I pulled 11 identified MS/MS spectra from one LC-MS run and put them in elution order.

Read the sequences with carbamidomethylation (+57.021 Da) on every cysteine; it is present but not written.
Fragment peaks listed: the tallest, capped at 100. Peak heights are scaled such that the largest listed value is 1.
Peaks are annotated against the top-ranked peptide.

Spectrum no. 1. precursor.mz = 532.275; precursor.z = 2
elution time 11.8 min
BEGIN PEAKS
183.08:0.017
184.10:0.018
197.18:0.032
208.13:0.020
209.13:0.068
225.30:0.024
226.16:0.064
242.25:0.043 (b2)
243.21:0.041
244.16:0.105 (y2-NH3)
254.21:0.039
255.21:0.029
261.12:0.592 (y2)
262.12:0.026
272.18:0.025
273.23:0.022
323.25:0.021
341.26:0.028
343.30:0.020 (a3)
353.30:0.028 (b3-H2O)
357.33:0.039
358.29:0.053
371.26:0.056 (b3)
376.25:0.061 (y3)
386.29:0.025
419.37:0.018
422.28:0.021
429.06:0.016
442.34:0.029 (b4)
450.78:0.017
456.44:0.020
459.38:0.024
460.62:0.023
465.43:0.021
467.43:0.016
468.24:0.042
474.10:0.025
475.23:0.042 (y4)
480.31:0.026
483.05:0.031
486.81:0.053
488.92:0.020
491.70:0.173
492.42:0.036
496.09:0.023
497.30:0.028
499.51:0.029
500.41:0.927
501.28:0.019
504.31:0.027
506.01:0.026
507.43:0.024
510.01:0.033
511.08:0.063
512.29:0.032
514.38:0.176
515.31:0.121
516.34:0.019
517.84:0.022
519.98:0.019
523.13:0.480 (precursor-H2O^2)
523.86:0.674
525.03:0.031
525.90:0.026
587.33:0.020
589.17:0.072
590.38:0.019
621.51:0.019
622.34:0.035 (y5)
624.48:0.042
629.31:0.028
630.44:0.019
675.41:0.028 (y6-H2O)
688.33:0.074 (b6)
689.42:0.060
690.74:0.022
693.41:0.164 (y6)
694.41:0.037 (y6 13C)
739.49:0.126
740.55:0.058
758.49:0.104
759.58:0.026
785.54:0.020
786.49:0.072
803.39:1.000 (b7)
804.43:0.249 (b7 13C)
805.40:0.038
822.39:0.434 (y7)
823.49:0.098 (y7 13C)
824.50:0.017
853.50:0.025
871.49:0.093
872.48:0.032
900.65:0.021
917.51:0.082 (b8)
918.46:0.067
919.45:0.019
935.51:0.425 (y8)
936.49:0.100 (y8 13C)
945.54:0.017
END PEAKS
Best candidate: KIEAM[Oxidation]VDNK
Assignment confidence: 99%
Close rivals: -

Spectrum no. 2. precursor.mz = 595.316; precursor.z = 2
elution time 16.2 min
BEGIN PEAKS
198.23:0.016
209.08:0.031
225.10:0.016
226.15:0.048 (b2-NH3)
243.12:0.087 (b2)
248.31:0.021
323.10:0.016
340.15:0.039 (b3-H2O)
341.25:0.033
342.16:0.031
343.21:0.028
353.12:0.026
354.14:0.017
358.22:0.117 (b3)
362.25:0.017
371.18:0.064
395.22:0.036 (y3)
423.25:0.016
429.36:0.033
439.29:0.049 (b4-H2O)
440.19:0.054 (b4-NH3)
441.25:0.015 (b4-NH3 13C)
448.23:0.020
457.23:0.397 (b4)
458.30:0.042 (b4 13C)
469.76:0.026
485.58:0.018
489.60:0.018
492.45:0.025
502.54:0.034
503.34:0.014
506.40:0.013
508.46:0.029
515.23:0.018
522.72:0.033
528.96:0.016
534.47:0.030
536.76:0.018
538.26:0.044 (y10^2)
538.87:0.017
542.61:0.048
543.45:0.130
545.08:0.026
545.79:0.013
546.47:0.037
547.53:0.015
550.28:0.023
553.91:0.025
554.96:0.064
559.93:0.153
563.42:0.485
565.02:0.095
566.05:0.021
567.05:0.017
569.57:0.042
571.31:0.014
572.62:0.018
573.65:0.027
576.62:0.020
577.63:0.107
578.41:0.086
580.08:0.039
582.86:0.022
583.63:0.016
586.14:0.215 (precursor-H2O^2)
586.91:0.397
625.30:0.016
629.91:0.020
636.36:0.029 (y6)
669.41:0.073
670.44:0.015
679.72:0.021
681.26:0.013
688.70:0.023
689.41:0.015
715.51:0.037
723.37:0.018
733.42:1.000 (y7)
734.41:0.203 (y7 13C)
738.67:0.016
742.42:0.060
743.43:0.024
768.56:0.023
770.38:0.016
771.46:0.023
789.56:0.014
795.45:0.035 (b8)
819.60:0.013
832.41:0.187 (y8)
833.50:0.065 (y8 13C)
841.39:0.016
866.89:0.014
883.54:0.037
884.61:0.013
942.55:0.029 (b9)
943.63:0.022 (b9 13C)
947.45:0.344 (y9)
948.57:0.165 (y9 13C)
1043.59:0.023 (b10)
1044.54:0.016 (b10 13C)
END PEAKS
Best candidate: NKDVPAGIM[Oxidation]TK
Assignment confidence: 99%
Close rivals: -

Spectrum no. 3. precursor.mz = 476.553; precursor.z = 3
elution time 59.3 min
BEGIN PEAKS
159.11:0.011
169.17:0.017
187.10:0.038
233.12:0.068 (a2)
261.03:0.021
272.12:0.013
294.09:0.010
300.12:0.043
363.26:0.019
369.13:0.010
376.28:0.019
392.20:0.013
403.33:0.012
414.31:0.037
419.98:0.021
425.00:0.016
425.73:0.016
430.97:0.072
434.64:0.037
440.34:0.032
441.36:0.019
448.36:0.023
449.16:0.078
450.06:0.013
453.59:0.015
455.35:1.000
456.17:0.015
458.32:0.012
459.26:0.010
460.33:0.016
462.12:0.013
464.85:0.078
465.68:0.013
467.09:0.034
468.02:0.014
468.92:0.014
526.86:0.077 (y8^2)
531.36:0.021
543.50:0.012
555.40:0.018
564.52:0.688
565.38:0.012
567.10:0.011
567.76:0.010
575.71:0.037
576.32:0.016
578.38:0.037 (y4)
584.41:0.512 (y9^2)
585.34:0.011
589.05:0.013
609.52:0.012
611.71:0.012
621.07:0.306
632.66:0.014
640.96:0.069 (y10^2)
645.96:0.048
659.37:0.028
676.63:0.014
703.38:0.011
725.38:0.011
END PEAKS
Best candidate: M[Oxidation]IDVNNFHYMK
Assignment confidence: 99%
Close rivals: -

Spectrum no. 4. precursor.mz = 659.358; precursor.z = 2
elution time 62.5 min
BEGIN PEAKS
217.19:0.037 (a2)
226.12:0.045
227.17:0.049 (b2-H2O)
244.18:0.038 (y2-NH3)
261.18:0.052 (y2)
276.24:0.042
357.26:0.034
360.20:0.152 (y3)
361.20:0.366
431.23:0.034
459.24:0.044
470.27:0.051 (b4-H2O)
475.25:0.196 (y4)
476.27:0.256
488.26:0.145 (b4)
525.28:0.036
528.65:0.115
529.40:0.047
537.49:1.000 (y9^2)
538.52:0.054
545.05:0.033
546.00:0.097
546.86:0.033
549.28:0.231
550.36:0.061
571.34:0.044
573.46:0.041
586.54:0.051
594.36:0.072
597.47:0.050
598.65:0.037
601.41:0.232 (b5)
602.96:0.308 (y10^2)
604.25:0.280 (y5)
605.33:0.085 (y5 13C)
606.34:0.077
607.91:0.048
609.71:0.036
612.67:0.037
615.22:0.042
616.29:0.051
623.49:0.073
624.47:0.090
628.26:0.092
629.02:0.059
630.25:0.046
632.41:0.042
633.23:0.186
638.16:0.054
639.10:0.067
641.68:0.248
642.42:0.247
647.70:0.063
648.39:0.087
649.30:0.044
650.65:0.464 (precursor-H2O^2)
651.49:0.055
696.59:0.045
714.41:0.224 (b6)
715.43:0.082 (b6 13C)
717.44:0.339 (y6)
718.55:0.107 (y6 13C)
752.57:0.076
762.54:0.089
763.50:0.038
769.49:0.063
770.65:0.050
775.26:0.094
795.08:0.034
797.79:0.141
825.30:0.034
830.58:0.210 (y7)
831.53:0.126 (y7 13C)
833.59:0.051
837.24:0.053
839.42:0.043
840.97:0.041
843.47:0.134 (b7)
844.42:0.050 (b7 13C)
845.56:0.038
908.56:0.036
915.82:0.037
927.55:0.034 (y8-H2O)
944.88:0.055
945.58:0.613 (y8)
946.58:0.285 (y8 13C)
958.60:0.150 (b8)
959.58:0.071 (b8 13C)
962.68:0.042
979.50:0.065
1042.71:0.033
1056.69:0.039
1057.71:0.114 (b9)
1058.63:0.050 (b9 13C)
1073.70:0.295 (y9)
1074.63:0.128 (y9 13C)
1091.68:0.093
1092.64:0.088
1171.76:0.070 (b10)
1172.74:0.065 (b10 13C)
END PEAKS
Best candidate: LMKDIIEDVNK
Assignment confidence: 99%
Close rivals: -

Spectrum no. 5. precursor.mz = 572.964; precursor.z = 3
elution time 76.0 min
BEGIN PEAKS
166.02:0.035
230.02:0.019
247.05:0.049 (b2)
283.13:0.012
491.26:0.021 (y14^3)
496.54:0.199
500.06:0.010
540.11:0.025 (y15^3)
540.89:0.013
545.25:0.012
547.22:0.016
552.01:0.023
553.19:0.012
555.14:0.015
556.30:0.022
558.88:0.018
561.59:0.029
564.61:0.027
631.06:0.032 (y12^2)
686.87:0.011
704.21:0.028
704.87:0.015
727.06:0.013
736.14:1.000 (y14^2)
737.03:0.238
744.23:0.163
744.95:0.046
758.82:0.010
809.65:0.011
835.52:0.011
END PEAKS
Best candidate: VM[Oxidation]PLAVSGPFHSSLMK
Assignment confidence: 90%
Close rivals: -

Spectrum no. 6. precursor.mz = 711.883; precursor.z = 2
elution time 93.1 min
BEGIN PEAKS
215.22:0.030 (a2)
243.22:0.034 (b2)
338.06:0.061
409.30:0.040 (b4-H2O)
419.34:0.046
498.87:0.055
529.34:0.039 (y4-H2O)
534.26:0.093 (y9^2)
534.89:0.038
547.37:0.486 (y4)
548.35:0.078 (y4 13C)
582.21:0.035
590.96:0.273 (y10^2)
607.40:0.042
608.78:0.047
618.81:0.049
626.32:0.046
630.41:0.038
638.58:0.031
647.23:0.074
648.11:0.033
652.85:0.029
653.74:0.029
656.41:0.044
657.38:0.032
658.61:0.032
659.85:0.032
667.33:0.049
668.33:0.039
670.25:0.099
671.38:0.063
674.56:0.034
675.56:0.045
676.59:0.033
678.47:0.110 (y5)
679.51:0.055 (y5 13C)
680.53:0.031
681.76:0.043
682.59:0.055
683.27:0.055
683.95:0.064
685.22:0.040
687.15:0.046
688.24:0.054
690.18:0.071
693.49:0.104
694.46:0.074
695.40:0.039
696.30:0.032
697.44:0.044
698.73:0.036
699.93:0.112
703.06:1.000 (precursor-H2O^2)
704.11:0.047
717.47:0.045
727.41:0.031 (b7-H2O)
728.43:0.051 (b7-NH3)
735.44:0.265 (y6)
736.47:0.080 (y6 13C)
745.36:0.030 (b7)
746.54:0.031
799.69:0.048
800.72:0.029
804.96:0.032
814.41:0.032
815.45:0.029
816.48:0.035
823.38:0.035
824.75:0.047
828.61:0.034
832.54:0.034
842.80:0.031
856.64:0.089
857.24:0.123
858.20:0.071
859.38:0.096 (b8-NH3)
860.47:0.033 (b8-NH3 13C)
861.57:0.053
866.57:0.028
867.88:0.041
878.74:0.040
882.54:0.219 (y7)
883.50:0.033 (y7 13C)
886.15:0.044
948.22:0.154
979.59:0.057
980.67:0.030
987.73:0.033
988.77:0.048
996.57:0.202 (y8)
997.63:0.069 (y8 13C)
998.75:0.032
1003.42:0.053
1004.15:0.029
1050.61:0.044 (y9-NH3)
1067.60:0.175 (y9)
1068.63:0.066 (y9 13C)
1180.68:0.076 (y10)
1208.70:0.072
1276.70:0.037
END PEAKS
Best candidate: ELLANFGMPFRK
Assignment confidence: 99%
Close rivals: -

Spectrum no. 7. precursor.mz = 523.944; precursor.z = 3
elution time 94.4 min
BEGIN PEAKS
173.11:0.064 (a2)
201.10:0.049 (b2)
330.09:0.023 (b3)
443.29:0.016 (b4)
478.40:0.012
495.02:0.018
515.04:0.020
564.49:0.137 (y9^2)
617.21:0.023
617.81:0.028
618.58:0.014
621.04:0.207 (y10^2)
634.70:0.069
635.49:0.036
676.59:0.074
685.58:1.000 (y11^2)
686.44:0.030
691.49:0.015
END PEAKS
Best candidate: SLELGDYFKEQLK
Assignment confidence: 90%
Close rivals: -

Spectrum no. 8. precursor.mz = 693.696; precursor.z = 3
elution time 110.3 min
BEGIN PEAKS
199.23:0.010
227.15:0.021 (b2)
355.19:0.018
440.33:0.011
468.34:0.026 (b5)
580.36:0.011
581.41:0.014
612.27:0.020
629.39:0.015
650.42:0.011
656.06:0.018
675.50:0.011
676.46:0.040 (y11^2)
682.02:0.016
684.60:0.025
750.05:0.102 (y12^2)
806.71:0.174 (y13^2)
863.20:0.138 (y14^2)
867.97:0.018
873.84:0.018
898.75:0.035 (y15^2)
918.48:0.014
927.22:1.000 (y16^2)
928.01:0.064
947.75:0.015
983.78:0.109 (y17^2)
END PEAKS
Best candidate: ILGAILFEQTMDREVESK
Assignment confidence: 90%
Close rivals: -

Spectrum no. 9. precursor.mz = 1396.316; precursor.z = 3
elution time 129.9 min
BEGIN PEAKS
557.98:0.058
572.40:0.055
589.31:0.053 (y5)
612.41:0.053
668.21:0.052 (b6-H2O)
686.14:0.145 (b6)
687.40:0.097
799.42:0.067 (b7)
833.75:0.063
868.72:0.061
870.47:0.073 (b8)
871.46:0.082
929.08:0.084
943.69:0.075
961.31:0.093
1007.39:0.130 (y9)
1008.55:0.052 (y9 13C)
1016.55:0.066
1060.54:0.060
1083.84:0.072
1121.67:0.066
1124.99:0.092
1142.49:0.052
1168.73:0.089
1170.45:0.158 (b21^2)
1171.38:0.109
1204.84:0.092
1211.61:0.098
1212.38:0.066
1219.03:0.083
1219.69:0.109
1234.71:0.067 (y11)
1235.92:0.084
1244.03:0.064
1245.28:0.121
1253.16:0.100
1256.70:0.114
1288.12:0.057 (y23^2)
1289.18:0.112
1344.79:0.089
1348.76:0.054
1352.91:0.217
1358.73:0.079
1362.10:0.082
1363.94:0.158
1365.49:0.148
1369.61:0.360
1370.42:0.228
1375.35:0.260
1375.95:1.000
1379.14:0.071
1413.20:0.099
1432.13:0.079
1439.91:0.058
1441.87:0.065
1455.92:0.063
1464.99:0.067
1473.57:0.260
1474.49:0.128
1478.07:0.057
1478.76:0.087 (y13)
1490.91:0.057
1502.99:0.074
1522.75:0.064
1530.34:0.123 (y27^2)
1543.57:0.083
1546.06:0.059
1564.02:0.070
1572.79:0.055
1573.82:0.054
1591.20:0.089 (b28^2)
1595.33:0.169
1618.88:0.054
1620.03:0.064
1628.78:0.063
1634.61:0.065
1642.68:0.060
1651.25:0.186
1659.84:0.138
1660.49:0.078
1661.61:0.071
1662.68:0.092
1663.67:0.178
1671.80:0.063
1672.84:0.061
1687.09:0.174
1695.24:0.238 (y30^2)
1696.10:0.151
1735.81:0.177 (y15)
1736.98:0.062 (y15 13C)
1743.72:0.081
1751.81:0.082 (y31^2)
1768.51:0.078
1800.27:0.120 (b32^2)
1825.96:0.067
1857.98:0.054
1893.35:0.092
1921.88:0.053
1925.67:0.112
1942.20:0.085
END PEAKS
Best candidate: [Gln->pyro-Glu]-QMQGEEIAEEDLQKAQEQAQAIEKDENISALM[Oxidation]NAEQK
Assignment confidence: 90%
Close rivals: -

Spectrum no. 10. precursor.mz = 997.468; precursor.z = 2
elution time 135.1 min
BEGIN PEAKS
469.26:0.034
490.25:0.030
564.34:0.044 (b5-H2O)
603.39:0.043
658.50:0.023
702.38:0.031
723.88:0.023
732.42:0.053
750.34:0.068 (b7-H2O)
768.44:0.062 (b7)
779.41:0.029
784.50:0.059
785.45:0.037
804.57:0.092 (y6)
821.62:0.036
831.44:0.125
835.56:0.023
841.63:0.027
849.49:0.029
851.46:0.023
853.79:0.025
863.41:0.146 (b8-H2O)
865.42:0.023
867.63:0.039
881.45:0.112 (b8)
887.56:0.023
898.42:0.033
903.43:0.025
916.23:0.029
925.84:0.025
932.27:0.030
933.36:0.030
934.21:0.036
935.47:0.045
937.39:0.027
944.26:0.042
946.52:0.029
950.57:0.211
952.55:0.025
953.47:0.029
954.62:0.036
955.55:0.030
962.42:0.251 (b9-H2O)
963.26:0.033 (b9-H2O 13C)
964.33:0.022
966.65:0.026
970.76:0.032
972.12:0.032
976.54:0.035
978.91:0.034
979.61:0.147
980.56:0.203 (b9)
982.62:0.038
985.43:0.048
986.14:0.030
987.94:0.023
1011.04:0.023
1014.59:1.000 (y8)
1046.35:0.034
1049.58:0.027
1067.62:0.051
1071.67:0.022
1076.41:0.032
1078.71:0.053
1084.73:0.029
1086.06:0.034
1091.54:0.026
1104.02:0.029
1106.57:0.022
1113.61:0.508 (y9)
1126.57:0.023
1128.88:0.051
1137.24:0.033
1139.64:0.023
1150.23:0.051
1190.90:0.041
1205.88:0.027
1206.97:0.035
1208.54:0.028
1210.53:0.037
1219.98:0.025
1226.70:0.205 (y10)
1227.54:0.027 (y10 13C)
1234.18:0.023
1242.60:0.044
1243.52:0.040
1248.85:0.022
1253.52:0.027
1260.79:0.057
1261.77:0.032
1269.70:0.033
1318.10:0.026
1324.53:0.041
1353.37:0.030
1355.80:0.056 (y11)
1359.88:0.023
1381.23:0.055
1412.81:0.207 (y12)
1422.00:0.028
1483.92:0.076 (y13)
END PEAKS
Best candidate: EMSYAGEIVPLSEM[Oxidation]FFK
Assignment confidence: 99%
Close rivals: -

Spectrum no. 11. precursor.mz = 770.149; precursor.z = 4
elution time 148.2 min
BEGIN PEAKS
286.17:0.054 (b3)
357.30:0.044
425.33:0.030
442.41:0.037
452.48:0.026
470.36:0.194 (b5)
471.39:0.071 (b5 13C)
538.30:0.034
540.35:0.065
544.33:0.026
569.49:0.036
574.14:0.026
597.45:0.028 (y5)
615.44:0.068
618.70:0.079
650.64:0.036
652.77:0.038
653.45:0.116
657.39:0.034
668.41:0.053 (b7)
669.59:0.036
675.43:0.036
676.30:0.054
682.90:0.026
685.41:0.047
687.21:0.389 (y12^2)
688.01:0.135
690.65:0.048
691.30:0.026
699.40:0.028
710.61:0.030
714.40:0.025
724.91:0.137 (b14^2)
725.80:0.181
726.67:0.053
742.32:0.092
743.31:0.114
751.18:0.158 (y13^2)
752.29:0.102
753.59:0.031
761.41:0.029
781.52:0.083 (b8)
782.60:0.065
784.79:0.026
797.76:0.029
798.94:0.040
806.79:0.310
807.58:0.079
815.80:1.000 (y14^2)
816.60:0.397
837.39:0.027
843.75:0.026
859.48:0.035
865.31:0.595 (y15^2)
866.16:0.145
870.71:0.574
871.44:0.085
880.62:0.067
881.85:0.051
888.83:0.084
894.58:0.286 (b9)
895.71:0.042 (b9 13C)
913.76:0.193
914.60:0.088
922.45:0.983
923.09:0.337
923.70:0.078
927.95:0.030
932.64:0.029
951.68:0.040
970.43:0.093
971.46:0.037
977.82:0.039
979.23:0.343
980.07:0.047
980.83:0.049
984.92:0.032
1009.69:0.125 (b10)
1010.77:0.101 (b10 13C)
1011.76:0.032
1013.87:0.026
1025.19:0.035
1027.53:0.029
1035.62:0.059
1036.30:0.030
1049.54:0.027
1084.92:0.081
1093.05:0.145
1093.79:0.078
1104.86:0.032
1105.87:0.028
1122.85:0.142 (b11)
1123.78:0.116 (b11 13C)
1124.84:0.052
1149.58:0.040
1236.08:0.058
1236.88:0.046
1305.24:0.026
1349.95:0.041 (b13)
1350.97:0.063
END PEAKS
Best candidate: LGDLAPTLLDLLNVEQPEDM[Oxidation]TGESLIKH
Assignment confidence: 99%
Close rivals: -

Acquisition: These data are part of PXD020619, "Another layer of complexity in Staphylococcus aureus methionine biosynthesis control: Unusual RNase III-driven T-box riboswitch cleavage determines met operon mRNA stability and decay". Source species: Staphylococcus aureus subsp. aureus str. Newman. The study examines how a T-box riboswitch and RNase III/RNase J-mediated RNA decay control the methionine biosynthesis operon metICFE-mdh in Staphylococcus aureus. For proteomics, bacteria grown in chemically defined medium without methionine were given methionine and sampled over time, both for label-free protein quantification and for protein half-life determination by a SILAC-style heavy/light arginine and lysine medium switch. Sample conditions: strain: Newman; material: cells; medium: chemically defined medium without methionine; treatment: methionine addition after methionine deprivation; dose: 10 mM methionine; time: 60 min after methionine addition; method: Orbitrap Elite, label-free. Proteins were digested with trypsin. Fragmentation by CID. Fragments were measured at unit resolution, so match them within 0.5 m/z.